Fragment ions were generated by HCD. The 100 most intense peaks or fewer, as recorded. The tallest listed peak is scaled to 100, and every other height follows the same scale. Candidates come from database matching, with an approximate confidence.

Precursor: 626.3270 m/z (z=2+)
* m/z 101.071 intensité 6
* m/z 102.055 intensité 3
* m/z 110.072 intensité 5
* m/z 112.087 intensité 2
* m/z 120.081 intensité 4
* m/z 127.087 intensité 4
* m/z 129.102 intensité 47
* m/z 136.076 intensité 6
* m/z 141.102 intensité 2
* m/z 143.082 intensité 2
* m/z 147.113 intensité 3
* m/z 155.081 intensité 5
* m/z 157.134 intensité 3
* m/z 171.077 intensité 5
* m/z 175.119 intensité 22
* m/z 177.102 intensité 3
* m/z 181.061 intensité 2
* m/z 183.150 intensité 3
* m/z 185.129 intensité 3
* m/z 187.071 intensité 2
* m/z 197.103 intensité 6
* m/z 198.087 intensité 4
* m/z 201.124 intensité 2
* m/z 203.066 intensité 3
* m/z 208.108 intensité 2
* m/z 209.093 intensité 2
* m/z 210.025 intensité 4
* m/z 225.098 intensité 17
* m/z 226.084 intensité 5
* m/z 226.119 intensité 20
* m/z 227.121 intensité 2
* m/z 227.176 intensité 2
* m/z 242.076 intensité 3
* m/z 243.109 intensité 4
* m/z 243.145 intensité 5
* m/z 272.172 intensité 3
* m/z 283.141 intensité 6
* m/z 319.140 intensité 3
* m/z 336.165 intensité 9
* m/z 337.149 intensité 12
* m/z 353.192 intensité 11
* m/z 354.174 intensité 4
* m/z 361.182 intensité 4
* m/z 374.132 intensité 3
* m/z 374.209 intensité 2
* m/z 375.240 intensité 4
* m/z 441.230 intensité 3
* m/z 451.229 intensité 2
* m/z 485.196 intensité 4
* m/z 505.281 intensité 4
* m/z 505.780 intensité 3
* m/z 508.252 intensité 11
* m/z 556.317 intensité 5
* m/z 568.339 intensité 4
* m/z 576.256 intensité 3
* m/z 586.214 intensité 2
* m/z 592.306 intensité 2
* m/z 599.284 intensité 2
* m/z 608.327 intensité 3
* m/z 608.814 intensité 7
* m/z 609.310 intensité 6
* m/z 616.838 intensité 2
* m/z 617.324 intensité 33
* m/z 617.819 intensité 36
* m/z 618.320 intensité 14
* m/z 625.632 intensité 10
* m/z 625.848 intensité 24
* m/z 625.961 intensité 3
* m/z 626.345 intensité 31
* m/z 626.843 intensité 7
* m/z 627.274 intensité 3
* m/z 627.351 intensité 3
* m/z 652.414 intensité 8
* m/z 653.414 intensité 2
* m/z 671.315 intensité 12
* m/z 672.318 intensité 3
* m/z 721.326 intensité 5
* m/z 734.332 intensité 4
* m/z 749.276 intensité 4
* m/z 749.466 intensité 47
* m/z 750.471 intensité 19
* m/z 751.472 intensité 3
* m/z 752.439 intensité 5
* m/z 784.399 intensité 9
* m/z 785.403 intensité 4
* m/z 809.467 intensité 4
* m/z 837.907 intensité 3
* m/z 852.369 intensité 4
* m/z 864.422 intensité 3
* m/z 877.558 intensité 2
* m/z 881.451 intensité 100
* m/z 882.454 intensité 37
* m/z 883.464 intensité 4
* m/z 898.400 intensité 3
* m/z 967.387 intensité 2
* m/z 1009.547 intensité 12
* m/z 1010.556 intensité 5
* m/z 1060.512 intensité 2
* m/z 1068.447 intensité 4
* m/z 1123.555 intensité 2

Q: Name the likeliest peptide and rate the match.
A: QNKPLYFADR
Confidence: confident

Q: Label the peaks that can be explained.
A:
101.071	a1
112.087	immonium R-NH3
120.081	immonium F
136.076	immonium Y
175.119	y1
187.071	internal AD
225.098	b2-H2O
226.084	b2-NH3
243.109	b2
243.145	internal NK
336.165	y5++
353.192	b3-H2O
354.174	b3-NH3
361.182	y3
374.209	internal PLY
441.230	y7++
451.229	b4-NH3
505.281	y8++
505.780	y8++ M+1
508.252	y4
617.324	precursor-H2O++
617.819	precursor-NH3++
618.320	precursor-NH3++ M+1
671.315	y5
672.318	y5 M+1
784.399	y6
785.403	y6 M+1
864.422	y7-NH3
881.451	y7
882.454	y7 M+1
883.464	y7 M+2
1009.547	y8
1010.556	y8 M+1
1060.512	b9-NH3

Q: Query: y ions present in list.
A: y1, y3, y4, y5, y6, y7 and y8.

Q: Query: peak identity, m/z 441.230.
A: m/z 441.230: y7++, the last 7 residues (PLYFADR), charge 2+.

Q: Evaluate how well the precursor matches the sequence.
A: A theoretical m/z of 626.3277 puts the error at -1.1 ppm.

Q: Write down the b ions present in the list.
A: b2.